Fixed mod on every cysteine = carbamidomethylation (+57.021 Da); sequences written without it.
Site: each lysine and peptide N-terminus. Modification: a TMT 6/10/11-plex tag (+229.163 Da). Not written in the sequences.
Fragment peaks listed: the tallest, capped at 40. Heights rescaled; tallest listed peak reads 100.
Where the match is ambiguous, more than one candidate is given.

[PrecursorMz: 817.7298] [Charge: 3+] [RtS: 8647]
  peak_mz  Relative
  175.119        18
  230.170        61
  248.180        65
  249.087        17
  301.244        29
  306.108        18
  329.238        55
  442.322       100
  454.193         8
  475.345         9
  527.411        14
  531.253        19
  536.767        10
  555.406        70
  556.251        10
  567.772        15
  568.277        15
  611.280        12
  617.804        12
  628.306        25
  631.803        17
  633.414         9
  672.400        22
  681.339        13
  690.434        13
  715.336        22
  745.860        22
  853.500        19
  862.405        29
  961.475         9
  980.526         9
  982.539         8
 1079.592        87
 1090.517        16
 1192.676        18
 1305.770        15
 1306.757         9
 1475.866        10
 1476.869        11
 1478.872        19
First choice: YGGLHFS(fo)DQVEVFSPPGSDR (confidence 0.35)
What each peak is:
ion	m/z
y1+	175.119
y5+	531.253
y6+	628.306
y7+	715.336
y8+	862.405
y9+	961.475
y10+	1090.517
b8++	567.772
b9++	631.803
b10++	681.339
b11++	745.860
y6-NH3+	611.280
internal-PPGSD	454.193
intact tag	230.170
b8++ iso1	568.277

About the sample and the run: The sample originates from Homo sapiens. Recorded for this sample: material: lung tissue; clinical group: never-smoker lung adenocarcinoma without EGFR or ALK alteration; extract: tryptic peptides, high-pH reversed-phase fraction, global proteome; fraction: 12. The proteins were cleaved with trypsin. The instrument in this experiment was Q Exactive; ions were fragmented by HCD.